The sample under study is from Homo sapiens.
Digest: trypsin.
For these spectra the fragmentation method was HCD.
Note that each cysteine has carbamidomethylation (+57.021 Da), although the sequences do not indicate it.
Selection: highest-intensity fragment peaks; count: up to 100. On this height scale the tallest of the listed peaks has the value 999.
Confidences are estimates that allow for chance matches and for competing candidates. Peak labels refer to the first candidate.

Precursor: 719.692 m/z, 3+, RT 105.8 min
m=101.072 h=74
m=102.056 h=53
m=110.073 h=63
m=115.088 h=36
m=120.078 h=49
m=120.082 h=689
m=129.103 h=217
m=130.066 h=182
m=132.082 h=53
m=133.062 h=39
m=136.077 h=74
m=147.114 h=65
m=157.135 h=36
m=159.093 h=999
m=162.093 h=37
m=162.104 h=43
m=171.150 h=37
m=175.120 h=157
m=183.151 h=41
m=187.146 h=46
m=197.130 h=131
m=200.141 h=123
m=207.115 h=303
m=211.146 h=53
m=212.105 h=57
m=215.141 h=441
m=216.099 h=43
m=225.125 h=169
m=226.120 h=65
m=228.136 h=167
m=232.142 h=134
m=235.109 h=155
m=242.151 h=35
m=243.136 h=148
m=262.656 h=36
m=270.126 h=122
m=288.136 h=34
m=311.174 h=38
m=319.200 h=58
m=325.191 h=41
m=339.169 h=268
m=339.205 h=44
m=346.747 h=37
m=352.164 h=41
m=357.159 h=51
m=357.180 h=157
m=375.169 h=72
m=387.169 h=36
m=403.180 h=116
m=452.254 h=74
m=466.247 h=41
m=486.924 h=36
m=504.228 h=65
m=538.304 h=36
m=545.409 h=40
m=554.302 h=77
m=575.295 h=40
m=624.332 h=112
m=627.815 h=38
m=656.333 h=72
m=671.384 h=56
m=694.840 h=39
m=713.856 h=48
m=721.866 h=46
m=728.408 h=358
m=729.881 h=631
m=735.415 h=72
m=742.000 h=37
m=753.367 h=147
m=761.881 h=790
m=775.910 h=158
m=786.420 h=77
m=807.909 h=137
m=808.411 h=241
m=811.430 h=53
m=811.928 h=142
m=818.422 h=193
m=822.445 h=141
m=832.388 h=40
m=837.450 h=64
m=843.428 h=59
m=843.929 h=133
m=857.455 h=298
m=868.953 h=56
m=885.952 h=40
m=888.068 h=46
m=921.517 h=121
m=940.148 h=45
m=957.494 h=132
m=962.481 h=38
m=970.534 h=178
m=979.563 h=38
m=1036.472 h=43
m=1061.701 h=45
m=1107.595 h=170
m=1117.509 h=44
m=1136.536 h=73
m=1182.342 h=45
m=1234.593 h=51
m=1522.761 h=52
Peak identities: 175.120 [y(1) +R], 232.142 [y(2) +G], 671.384 [y(6)], 728.408 [y(7) +G], 857.455 [y(8) +E], 970.534 [y(9) +L], 1107.595 [y(10) +H], 554.302 [y(10)²⁺], 627.815 [y(11)²⁺ +M[Oxidation]], 656.333 [y(12)²⁺ +G], 1522.761 [y(14) +PN], 761.881 [y(14)²⁺], 818.422 [y(15)²⁺ +L], 868.953 [y(16)²⁺ +T], 235.109 [b(2) +FS], 624.332 [y(12)-CH4SO²⁺], 729.881 [y(14)-CH4SO²⁺], 753.367 [y(14)-NH3²⁺], 786.420 [y(15)-CH4SO²⁺], 403.180 [b(3)-H2O], 504.228 [b(4)-H2O], 207.115 [a(2)], 183.151 [internal LP-CO], 187.146 [internal TL-CO], 197.130 [internal TL-H2O], 211.146 [internal LP], 212.105 [internal PN], 215.141 [internal TL], 225.125 [internal LE-H2O], 226.120 [internal PQ], 243.136 [internal LE], 270.126 [internal WT-H2O], 288.136 [internal WT], 325.191 [internal LPN], 357.159 [internal SWT-H2O], 375.169 [internal SWT], 101.072 [imm. Q], 102.056 [imm. E], 110.073 [imm. H], 120.082 [imm. F], 159.093 [imm. W]
Possible peptides:
1) FSWTLPNGM[Oxidation]HLEGPQTLGR [99%]
Monoisotopic mass: 2156.0473 Da | Share of listed intensity explained: 63% | Bond coverage: 13 of 18 | Protein match: Matrix-remodeling-associated protein 5 (MXRA5, Q9NR99) | Protein positions: 2669-2687 | Species: Homo sapiens